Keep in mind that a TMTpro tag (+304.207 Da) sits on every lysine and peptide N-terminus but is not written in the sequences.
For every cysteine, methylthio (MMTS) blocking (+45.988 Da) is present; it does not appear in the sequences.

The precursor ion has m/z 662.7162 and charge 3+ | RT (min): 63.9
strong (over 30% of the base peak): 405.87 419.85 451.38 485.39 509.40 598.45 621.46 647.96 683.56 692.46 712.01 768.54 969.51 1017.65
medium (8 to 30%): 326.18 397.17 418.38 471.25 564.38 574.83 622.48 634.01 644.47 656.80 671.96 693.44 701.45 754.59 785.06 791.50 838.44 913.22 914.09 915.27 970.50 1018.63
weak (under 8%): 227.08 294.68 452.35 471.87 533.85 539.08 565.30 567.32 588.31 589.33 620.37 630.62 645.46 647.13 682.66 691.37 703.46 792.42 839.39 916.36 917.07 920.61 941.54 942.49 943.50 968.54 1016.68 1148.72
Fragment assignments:
ion	m/z
b1+	418.38
b5++	419.85
y1+	451.38
y1+ iso1	452.35
b6++	485.39
y7++	509.40
b7++	533.85
y2+	564.38
y2+ iso1	565.30
y8++	574.83
b8++	598.45
y3+	621.46
y3+ iso1	622.48
b3+	644.47
b3+ iso1	645.46
b9++	647.96
prec-H2O+++	656.80
y10++	671.96
b10++	683.56
y4+	692.46
y4+ iso1	693.44
b4+	701.45
b11++	712.01
b12++	768.54
y12++	785.06
y5+	791.50
y5+ iso1	792.42
b5+	838.44
b5+ iso1	839.39
y6+	920.61
b6+	969.51
b6+ iso1	970.50
y7+	1017.65
y7+ iso1	1018.63
y8+	1148.72
Putative peptide: LPEGHMPEVAGLK
Est. probability: 0.99
Modified residues: only the fixed ones; Formula: C77[13C]14H150N18[15N]4O24S; Precursor error: +0.1 ppm; Matched intensity: 82%; Bonds covered: 11 of 12; Species: Homo sapiens; Stretches of unproven order: P2-E3

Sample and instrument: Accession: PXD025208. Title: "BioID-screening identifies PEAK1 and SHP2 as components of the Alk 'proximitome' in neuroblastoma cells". The analysed material came from Homo sapiens. Streptavidin pull-down of biotinylated proteins, on-bead LysC/trypsin digestion, TMTpro 16-plex labelling, high-pH reversed-phase fractionation into 5 fractions; nanoLC C18 on Orbitrap Fusion Lumos, SPS-MS3 reporter quantitation. Conditions of this sample: strain: neuroblastoma cell line expressing inducible ALK-BirA*; material: cells; extract: streptavidin pull-down of biotinylated proteins. Peptides were produced with trypsin as the protease. Instrument = Orbitrap Fusion Lumos; fragmentation = CID. MS2 resolution: low (0.5 m/z tolerance).